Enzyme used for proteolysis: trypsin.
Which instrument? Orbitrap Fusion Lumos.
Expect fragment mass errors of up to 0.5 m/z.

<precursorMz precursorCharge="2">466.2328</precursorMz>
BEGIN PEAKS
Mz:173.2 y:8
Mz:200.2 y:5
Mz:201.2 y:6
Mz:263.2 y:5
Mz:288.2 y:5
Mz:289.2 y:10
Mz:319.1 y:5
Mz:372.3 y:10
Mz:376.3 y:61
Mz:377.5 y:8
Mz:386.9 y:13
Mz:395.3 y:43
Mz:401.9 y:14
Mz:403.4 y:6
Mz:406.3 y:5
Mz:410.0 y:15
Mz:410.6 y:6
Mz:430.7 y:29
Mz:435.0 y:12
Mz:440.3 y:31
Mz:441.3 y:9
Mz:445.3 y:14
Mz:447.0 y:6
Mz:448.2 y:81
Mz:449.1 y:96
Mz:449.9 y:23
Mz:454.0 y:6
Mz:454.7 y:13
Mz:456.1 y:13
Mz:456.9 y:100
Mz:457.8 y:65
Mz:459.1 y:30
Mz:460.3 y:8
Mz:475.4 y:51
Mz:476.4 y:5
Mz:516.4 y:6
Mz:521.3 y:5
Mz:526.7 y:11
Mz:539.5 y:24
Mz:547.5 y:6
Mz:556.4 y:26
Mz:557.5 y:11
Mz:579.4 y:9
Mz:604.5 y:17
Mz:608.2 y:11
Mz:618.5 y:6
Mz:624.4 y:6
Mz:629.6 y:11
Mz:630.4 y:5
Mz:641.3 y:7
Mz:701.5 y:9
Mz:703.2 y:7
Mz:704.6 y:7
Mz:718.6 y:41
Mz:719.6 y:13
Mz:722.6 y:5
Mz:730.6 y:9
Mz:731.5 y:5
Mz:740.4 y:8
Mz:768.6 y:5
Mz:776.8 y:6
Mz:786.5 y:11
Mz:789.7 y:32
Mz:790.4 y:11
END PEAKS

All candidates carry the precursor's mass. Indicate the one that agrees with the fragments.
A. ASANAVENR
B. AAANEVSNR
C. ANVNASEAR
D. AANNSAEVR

B
The counts of b and y ions that match are 3 for A, 10 for B, 2 for C and 5 for D.

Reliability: near certain
Ion assignments: {"y2": 289.2, "y3": 376.3, "y3 iso1": 377.5, "y7(2+)": 395.3, "b5-NH3": 440.3, "b5-NH3 iso1": 441.3, "y4": 475.4, "y4 iso1": 476.4, "b6": 556.4, "b6 iso1": 557.5, "y5": 604.5, "y6-NH3": 701.5, "y6": 718.6, "y6 iso1": 719.6, "b8-NH3": 740.4, "y7": 789.7}